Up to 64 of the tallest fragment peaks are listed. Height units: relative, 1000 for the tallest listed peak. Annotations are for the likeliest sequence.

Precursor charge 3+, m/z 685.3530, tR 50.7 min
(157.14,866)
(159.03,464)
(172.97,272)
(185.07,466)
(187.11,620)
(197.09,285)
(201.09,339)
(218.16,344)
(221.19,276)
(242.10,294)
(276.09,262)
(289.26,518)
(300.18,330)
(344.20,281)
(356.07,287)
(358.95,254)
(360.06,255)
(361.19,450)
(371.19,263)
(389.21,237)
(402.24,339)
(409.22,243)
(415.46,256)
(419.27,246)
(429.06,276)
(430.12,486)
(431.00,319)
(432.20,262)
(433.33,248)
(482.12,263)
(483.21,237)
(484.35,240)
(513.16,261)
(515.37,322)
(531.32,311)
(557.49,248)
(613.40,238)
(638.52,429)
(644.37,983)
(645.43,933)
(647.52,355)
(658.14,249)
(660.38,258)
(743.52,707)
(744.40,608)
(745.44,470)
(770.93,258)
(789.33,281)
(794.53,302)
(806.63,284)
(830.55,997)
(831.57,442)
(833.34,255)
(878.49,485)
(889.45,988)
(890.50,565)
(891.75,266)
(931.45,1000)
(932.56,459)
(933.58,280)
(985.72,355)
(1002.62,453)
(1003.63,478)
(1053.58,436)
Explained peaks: 157.14 = a2 | 185.07 = b2 | 218.16 = y2 | 242.10 = b3 | 289.26 = y3 | 371.19 = b4-H2O | 389.21 = b4 | 402.24 = y4 | 515.37 = y5 | 531.32 = b6 | 644.37 = y6 | 647.52 = b13-H2O^2 | 660.38 = b7 | 743.52 = y7 | 830.55 = y8 | 831.57 = y8 M+1 | 833.34 = y16^2 | 889.45 = b9 | 890.50 = b9 M+1 | 931.45 = y9 | 932.56 = y9 M+1 | 1002.62 = y10
Top candidate: ALGFAAENDYATSVELLAAK
Reliability: 0.99
Other candidates: none
Modifications: none
Formula: C92H144N22O31
Theoretical neutral mass: 2053.0368 Da
Error: +0.2 ppm
Cleavages seen: 15 of 19

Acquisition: Recorded for this sample: organism: Ruminiclostridium cellulolyticum + Desulfovibrio vulgaris + Methanospirillum hungatei + Methanosaeta concilii; strain: H10 + Hildenborough + JF-1 + GP6; material: cells (quad-culture cell pellet); medium: modified VM medium with 10 g/L cellulose. The sample was digested using trypsin. Acquisition: HCD on LTQ Orbitrap Elite. Fragments were measured at unit resolution, so match them within 0.5 m/z.